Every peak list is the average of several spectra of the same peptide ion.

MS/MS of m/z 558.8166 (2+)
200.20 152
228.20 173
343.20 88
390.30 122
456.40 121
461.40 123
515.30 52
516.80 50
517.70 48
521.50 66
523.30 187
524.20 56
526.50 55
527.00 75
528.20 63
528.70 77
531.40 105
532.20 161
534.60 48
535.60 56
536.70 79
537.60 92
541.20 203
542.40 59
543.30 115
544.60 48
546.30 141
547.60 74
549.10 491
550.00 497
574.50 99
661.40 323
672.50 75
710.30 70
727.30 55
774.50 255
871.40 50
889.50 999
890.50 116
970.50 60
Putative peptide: NLDLSLATAAK [99%]
Chemical formula: C48H85N13O17 | Explained intensity: 58% | Backbone bonds with an ion: 7 of 10 | Protein match: Probable cystathionine gamma-synthase (SPBC15D4.09c, O74314) | Order taken from the database: N1-L2, T8-A10
Fragment ions: a2 or y2-18 (200.20); b2 (228.20); b3 (343.20); y4 (390.30); b4 (456.40); y5 (461.40); a5 (515.30); b5 (543.30); parent-18^2 (550.00); y6 (574.50); y7 (661.40); b7 (727.30); y8 (774.50); y9 (889.50); y9+i (890.50); b10 (970.50)

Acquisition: Organism(s): Schizosaccharomyces pombe. The method of fragmentation was CID. Fragment tolerance: 0.5 m/z.